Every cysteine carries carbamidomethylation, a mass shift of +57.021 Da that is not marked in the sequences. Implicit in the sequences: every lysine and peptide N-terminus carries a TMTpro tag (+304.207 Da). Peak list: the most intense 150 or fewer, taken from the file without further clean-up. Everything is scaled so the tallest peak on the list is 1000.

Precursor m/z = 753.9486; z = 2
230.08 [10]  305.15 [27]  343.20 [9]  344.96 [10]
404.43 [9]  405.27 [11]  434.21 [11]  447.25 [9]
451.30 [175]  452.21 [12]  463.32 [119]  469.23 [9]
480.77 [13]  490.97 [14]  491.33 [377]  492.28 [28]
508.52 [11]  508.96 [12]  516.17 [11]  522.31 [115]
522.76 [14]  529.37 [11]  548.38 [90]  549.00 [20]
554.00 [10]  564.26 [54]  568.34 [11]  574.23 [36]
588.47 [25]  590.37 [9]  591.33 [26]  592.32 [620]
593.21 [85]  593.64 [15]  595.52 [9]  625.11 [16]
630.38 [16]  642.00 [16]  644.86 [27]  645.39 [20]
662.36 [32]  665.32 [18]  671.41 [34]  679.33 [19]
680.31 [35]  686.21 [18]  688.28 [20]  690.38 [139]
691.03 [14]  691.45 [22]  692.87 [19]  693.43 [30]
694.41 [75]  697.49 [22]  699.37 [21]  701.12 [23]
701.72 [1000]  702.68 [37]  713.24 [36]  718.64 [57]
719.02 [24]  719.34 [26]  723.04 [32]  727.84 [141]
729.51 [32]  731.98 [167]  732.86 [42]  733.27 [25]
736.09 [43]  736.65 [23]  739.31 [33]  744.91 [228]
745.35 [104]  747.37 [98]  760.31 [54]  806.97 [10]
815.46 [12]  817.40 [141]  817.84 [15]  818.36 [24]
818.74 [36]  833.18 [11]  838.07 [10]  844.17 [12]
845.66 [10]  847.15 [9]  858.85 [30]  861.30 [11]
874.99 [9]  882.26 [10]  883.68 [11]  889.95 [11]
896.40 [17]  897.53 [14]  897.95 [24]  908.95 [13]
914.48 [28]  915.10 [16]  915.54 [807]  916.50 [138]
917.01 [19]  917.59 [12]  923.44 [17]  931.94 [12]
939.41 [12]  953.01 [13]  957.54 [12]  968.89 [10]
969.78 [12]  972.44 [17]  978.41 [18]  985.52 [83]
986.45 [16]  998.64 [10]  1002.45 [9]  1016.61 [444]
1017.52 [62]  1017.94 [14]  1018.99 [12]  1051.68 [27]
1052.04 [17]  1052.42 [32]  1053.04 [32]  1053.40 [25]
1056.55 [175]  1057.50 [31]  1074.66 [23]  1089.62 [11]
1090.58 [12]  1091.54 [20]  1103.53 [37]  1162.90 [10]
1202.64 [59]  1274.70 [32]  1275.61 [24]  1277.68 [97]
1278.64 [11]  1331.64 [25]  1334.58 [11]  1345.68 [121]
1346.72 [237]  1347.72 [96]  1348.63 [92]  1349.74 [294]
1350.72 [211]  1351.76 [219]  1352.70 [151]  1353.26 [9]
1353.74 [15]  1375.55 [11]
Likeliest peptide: WTPAGPAAK
Confidence: 99%
Next best: none found
Modified residues: only the fixed ones
Molecular formula: C58[13C]14H113N13[15N]4O17
Calculated monoisotopic mass: 1505.8851 Da
Mass error: -1.7 ppm
Intensity explained: 44%
Bond coverage: 7 of 8
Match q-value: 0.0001
Labelled peaks: 451.30 y1, 452.21 y1 isotope, 463.32 a1, 491.33 b1, 492.28 b1 isotope, 522.31 y2, 564.26 a2, 574.23 b2-H2O, 592.32 b2, 593.21 b2 isotope, 671.41 b3-H2O, 690.38 y4, 744.91 prec-H2O++, 747.37 y5, 760.31 b4, 817.40 b5, 914.48 b6, 915.54 y7, 916.50 y7 isotope, 985.52 b7, 986.45 b7 isotope, 1016.61 y8, 1017.52 y8 isotope, 1056.55 b8, 1057.50 b8 isotope

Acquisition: The sample was sourced from Streptomyces formicae. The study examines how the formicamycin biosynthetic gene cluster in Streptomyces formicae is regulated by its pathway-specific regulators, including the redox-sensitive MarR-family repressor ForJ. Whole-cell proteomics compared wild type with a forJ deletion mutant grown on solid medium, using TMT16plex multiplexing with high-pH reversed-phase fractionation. Recorded for this sample: material: whole-cell biomass; medium: SFM agar; time: 5 days growth. Digestion enzyme: trypsin. Spectra were recorded on Orbitrap Eclipse using CID fragmentation. Fragment masses are of low resolution, good to about 0.5 m/z.